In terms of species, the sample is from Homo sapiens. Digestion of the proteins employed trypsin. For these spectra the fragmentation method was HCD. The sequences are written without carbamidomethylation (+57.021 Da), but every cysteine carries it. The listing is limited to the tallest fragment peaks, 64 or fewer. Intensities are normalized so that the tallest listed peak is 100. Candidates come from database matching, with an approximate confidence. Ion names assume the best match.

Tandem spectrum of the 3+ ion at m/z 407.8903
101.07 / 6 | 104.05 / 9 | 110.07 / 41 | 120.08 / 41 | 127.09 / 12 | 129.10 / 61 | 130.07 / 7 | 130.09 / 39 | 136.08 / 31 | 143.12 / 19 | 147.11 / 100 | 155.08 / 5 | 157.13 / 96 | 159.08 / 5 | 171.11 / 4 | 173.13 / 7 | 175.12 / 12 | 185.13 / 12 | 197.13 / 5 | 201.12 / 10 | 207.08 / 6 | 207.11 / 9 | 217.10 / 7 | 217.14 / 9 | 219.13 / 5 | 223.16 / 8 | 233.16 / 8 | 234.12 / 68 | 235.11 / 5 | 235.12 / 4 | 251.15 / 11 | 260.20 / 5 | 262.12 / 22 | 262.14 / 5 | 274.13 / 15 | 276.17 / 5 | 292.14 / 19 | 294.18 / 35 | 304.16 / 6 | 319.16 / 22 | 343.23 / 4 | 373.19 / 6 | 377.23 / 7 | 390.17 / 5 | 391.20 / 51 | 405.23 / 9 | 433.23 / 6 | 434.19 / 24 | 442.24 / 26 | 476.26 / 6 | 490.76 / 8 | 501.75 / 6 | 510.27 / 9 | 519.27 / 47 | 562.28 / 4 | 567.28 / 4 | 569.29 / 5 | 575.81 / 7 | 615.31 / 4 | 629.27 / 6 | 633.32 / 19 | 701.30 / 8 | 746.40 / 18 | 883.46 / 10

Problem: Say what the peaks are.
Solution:
147.11 → y_1
262.14 → y_2
319.16 → y_3
434.19 → y_4
562.28 → y_5
633.32 → y_6
746.40 → y_7
883.46 → y_8
442.24 → y_8 2+
490.76 → y_9 2+
519.27 → y_10 2+
575.81 → y_11 2+
185.13 → b_2
476.26 → b_5
129.10 → y_1-H2O
130.09 → y_1-NH3
615.31 → y_6-H2O
433.23 → y_8-H2O 2+
510.27 → y_10-H2O 2+
157.13 → a_2
127.09 → internal GP-CO
143.12 → internal IG-CO
155.08 → internal GP
171.11 → internal IG
223.16 → internal HL-CO
235.12 → internal PH
251.15 → internal HL
292.14 → internal GPH
405.23 → internal IGPH
110.07 → immonium H

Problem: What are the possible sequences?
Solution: AIGPHLAKDGDK, probability 99%

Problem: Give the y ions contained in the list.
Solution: y1, y2, y3, y4, y5, y6, y7, y8, y9, y10 and y11.